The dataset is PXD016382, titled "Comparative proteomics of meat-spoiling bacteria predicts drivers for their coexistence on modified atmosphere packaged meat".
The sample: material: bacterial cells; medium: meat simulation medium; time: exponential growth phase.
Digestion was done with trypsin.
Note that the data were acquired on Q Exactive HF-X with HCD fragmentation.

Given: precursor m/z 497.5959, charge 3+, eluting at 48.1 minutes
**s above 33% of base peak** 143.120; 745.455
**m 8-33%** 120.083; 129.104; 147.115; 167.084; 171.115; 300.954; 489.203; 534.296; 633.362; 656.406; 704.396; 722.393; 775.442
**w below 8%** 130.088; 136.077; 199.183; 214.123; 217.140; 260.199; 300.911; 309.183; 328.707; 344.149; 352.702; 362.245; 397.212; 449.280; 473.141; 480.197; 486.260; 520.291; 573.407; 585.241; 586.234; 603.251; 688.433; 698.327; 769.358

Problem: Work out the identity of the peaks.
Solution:
| m/z | ion |
|---|---|
| 534.296 | y5 |
| 704.396 | y7 |
| 775.442 | y8 |
| 129.104 | y1-H2O |
| 147.115 | y1 |
| 633.362 | y6 |
| 585.241 | b5-H2O |
| 344.149 | internal-DDL |
| 362.245 | y3 |
| 586.234 | b5-NH3 |
| 473.141 | b4-NH3 |
| 603.251 | b5 |
| 698.327 | b6-H2O |
| 130.088 | y1-NH3 |
| 352.702 | y7²⁺ |
| 769.358 | b7-H2O |

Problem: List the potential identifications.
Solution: {"QMDDLLAAVGDSKK": "99%"}

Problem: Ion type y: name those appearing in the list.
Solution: y1, y3, y5, y6, y7 and y8.

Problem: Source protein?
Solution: Acyltransferase family protein (RAK27_05825, A0AAW9K1D4, Carnobacterium maltaromaticum), residues 539 to 552.

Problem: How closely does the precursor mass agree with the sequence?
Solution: Error in ppm: +14.2 (calculated m/z 497.5888).